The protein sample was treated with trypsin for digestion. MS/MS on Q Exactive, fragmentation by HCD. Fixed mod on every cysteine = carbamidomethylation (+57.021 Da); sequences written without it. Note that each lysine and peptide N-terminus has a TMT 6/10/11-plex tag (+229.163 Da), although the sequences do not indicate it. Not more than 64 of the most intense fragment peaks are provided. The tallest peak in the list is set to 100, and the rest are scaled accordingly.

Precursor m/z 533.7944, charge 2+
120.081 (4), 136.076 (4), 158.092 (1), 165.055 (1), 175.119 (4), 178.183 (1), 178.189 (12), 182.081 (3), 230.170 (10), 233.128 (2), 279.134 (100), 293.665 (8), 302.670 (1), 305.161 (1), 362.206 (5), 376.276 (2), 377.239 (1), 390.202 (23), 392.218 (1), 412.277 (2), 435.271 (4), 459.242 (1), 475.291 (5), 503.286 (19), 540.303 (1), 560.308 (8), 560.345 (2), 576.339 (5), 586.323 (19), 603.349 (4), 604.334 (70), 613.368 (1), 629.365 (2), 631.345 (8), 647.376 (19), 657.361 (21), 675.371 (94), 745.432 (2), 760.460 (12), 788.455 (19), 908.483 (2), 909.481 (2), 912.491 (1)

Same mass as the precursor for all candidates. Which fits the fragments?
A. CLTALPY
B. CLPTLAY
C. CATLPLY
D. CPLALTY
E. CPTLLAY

Pick A, CLTALPY. The matched b and y ions number 8 for A, 3 for B, 4 for C, 2 for D and 2 for E.

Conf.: firm
Labelled peaks: 136.08 is immonium Y; 182.08 is y(1); 230.17 is tag ion; 279.13 is y(2); 362.21 is a(1); 390.20 is b(1); 392.22 is y(3); 475.29 is a(2); 503.29 is b(2); 576.34 is a(3); 586.32 is b(3)-H2O; 604.33 is b(3); 647.38 is a(4); 657.36 is b(4)-H2O; 675.37 is b(4); 760.46 is a(5); 788.46 is b(5)